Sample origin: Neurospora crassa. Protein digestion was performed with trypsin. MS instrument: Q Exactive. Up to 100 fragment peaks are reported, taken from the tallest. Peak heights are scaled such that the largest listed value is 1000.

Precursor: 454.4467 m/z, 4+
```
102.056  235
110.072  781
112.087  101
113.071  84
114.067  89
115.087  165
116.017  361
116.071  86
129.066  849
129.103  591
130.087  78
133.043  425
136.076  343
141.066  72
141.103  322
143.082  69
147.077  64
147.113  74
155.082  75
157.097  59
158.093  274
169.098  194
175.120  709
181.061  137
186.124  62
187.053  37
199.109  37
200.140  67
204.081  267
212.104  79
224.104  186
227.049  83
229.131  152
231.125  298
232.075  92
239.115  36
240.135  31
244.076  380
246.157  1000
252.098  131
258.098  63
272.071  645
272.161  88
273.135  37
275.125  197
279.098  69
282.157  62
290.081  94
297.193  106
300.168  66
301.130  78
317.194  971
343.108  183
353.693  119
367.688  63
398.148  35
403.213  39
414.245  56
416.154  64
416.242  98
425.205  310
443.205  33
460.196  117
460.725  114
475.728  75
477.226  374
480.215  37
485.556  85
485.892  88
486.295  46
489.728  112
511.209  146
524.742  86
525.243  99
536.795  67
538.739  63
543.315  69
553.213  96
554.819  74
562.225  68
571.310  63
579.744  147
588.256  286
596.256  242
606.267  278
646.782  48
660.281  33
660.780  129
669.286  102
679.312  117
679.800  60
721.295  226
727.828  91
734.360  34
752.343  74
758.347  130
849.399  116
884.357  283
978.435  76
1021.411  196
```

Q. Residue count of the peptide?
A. Peptide length = 15 residues.

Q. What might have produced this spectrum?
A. EC(+57.02)APAKHHYDEC(+57.02)AAR
Probability correct: 99%
Lower-ranked matches: none

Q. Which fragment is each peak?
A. [(175.120, "y1"), (246.157, "y2"), (317.194, "y3"), (477.226, "y4"), (239.115, "y4 2+"), (606.267, "y5"), (721.295, "y6"), (884.357, "y7"), (1021.411, "y8"), (511.209, "y8 2+"), (579.744, "y9 2+"), (679.312, "y11 2+"), (727.828, "y12 2+"), (485.556, "y12 3+"), (290.081, "b2"), (158.093, "y1-NH3"), (229.131, "y2-NH3"), (300.168, "y3-NH3"), (460.196, "y4-NH3"), (588.256, "y5-H2O"), (272.071, "b2-H2O"), (343.108, "b3-H2O"), (538.739, "b9-H2O 2+"), (596.256, "b10-H2O 2+"), (660.780, "b11-H2O 2+"), (102.056, "a1"), (115.087, "AA-CO internal"), (141.103, "AP-CO internal"), (143.082, "AA internal"), (169.098, "AP internal"), (200.140, "AK internal"), (204.081, "C(+57.02)A-CO internal"), (232.075, "C(+57.02)A internal"), (240.135, "APA internal"), (273.135, "HY-CO internal"), (275.125, "HH internal"), (279.098, "YD internal"), (297.193, "PAK internal"), (301.130, "HY internal"), (416.154, "HYD internal"), (553.213, "HHYD internal"), (571.310, "PAKHH internal"), (110.072, "imm H"), (112.087, "imm R-NH3"), (133.043, "imm C(cam)"), (136.076, "imm Y"), (485.892, "y12 3+ iso1")]